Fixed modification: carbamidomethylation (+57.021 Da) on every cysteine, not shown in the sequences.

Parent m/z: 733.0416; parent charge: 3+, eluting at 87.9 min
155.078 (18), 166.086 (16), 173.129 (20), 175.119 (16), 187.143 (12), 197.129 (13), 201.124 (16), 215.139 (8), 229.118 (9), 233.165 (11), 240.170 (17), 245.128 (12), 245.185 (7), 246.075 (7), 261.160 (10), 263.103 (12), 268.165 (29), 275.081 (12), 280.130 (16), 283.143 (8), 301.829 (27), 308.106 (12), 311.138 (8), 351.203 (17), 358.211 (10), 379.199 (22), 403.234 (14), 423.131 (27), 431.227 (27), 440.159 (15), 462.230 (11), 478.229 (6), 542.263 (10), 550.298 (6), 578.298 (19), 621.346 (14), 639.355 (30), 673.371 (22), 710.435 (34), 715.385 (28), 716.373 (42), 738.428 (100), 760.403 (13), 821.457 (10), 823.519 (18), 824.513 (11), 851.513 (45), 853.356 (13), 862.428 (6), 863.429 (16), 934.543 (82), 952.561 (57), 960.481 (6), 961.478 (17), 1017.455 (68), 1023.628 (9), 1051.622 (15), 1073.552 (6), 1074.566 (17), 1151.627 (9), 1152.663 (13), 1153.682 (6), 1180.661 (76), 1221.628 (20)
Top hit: GRLPAGSVITVEPGIYFCNF
Match probability: 90%
PTMs: only the fixed ones; Backbone bonds with an ion: 9 of 19; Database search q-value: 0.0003; Source protein: Xaa-Pro aminopeptidase (SMACR_04549, A0A8S8ZHE1); Position in protein: 415-434; Taxon: Sordaria macrospora
Peak annotations:
155.078 18 none
166.086 16 y1
173.129 20 internal TV-CO
175.119 16 none
187.143 12 internal IT-CO
197.129 13 internal IT-H2O
201.124 16 internal TV
215.139 8 internal IT
229.118 9 internal VE
233.165 11 none
240.170 17 none
245.128 12 none
245.185 7 none
246.075 7 none
261.160 10 none
263.103 12 y2-NH3
268.165 29 internal PGI
275.081 12 internal CN
280.130 16 y2
283.143 8 internal YF-CO
301.829 27 none
308.106 12 internal FC
311.138 8 internal YF
351.203 17 none
358.211 10 none
379.199 22 none
403.234 14 none
423.131 27 y3-NH3
431.227 27 internal PGIY
440.159 15 y3
462.230 11 none
478.229 6 none
542.263 10 none
550.298 6 none
578.298 19 internal PGIYF
621.346 14 b7-H2O
639.355 30 b7
673.371 22 none
710.435 34 a8
715.385 28 none
716.373 42 none
738.428 100 b8
760.403 13 none
821.457 10 none
823.519 18 a9
824.513 11 none
851.513 45 b9
853.356 13 none
862.428 6 none
863.429 16 none
934.543 82 b10-H2O
952.561 57 b10
960.481 6 none
961.478 17 none
1017.455 68 y8
1023.628 9 a11
1051.622 15 b11
1073.552 6 none
1074.566 17 none
1151.627 9 none
1152.663 13 none
1153.682 6 none
1180.661 76 b12
1221.628 20 none

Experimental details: Sample organism: Sordaria macrospora. The sample: strain: R19027 (wild type); genotype: wild type; genome: PRJNA391581; material: mycelium; time: 7 days; medium: BMM liquid medium; method: trypsin digestion, pH 8. Peptides were produced with trypsin as the protease.